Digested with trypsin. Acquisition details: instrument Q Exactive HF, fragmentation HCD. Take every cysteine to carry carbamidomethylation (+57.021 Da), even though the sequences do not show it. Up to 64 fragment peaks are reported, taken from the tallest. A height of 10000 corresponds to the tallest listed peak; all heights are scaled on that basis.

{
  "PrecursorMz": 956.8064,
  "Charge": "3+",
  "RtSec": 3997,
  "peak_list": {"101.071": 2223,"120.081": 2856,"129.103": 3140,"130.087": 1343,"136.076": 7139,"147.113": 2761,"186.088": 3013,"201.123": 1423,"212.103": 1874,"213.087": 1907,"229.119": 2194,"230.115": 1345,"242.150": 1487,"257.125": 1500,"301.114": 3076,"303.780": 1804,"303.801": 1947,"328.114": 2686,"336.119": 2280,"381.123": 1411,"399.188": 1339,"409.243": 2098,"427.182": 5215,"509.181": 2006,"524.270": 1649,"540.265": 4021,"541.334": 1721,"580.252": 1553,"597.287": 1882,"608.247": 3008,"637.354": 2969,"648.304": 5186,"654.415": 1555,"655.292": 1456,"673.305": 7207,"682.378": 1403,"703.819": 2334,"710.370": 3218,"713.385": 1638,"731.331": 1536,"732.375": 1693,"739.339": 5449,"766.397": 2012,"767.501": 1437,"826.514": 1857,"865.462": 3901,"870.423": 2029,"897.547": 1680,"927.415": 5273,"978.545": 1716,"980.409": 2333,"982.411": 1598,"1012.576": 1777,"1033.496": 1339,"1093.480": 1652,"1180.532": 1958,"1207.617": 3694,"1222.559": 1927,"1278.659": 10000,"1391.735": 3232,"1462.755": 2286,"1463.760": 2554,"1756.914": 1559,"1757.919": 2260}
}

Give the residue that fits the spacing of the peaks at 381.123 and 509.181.
Peak-to-peak difference 128.058; matches glutamine (Q), residue mass 128.059.

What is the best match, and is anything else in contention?
1. YGCQVKEDLQGQAIANDIVELDYVK	99%

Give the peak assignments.
* 147.113 = y1 +K
* 409.243 = y3 +YV
* 524.270 = y4 +D
* 637.354 = y5 +L
* 766.397 = y6 +E
* 865.462 = y7 +V
* 978.545 = y8 +I
* 1207.617 = y10 +ND
* 1278.659 = y11 +A
* 1391.735 = y12 +I
* 381.123 = b3 +YGC
* 509.181 = b4 +Q
* 608.247 = b5 +V
* 980.409 = b8 +KED
* 703.819 = b12^2+
* 739.339 = b13^2+ +A
* 129.103 = y1-H2O
* 130.087 = y1-NH3
* 1757.919 = y16-H2O
* 580.252 = a5
* 257.125 = int GQA
* 301.114 = int AND
* 101.071 = immonium Q
* 136.076 = immonium Y

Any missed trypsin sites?
The peptide has 1, after K6.

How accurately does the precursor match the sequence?
Theory gives m/z 956.8077; the error is then -1.3 ppm.